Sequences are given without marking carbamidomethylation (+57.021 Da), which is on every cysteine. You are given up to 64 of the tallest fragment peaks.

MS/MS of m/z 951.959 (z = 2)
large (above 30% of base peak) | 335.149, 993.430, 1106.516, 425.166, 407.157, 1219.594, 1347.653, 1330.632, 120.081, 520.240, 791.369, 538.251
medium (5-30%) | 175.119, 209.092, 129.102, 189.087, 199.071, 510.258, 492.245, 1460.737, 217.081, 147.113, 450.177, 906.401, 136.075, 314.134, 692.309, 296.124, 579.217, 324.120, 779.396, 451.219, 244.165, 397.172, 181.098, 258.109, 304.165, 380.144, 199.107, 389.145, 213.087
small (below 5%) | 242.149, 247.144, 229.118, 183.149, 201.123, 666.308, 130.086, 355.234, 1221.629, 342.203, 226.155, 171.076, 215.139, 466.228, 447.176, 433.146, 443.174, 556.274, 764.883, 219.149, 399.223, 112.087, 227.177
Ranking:
#1 EPDTIQLISDVIEDCR | 99%
Formula: C79H131N21O31S
Theoretical neutral mass: 1901.9041 Da
Explained intensity: 70%
Residues whose order the peaks leave open: E1-T4
Matched peaks:
* 112.087 = immonium R-NH3
* 175.119 = y1
* 189.087 = int. DT-CO
* 199.071 = int. DT-H2O
* 199.107 = a2
* 201.123 = int. IS
* 209.092 = b2-H2O
* 213.087 = int. PD
* 215.139 = int. TI
* 217.081 = int. DT
* 227.177 = int. LI
* 242.149 = int. IQ
* 314.134 = a3
* 324.120 = b3-H2O
* 335.149 = y2
* 342.203 = int. VIE
* 355.234 = int. IQL
* 425.166 = b4-H2O
* 433.146 = y3-NH3
* 443.174 = b4
* 450.177 = y3
* 538.251 = b5-H2O
* 579.217 = y4
* 666.308 = b6-H2O
* 692.309 = y5
* 779.396 = b7-H2O
* 791.369 = y6
* 906.401 = y7
* 993.430 = y8
* 1106.516 = y9
* 1219.594 = y10
* 1330.632 = y11-NH3
* 1347.653 = y11
* 1460.737 = y12

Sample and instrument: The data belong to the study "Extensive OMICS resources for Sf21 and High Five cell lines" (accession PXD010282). The study covers Spodoptera frugiperda and Trichoplusia ni. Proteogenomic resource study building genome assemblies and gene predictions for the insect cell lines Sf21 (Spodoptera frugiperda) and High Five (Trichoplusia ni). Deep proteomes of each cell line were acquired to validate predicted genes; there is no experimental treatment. Sample details: strain: Sf21; material: cells; extract: tryptic peptides, high pH reversed-phase prefractionated; method: MaxQuant Andromeda peak list, HCD FTMS. Cleaved with trypsin. The software merged each recognised isotope cluster into one peak at charge 1.